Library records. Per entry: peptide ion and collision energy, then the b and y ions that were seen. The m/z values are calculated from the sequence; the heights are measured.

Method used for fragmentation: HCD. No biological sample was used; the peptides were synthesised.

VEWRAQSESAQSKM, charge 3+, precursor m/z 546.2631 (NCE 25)
150.058;9(y1+) 229.118;28(b2+) 278.153;2(y2+) 286.153;2(b4++) 365.185;2(y3+)
385.701;4(b6++) 429.217;2(b7++) 493.244;4(y4+) 493.738;3(b8++) 564.281;4(y5+)
611.796;5(y11++) 642.336;2(b5+) 651.313;12(y6+) 704.836;100(y12++) 769.357;40(y13++)
780.356;4(y7+) 857.426;3(b7+) 867.388;5(y8+) 986.469;2(b8+)

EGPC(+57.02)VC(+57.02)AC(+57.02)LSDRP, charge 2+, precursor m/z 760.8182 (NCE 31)
116.071;2(y1+) 187.071;2(b2+) 272.172;15(y2+) 387.199;4(y3+) 444.155;3(b4+)
474.231;18(y4+) 543.223;2(b5+) 587.315;9(y5+) 619.260;3(y10++) 667.786;33(y11++)
696.297;4(y12++) 747.345;18(y6+) 818.383;29(y7+) 978.413;100(y8+) 1077.482;37(y9+)
1237.512;13(y10+) 1334.565;2(y11+)

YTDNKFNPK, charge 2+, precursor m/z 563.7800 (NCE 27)
147.113;6(y1+) 244.166;58(y2+) 265.118;40(b2+) 358.208;14(y3+) 374.211;17(y6++)
380.145;7(b3+) 431.725;39(y7++) 442.201;4(b7++) 482.248;100(y8++) 490.727;2(b8++)
494.188;5(b4+) 505.277;29(y4+) 622.283;6(b5+) 633.372;13(y5+) 747.415;25(y6+)
769.352;9(b6+) 862.442;82(y7+) 883.394;35(b7+) 963.489;26(y8+) 980.447;3(b8+)

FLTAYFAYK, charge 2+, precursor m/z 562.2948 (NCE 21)
147.113;2(y1+) 261.160;47(b2+) 310.176;2(y2+) 362.207;8(b3+) 381.213;2(y3+)
381.695;1(y6++) 432.219;5(y7++) 433.245;1(b4+) 488.761;2(y8++) 528.282;3(y4+)
596.308;1(b5+) 691.345;11(y5+) 743.376;1(b6+) 762.382;14(y6+) 814.413;1(b7+)
863.430;100(y7+) 976.514;5(y8+)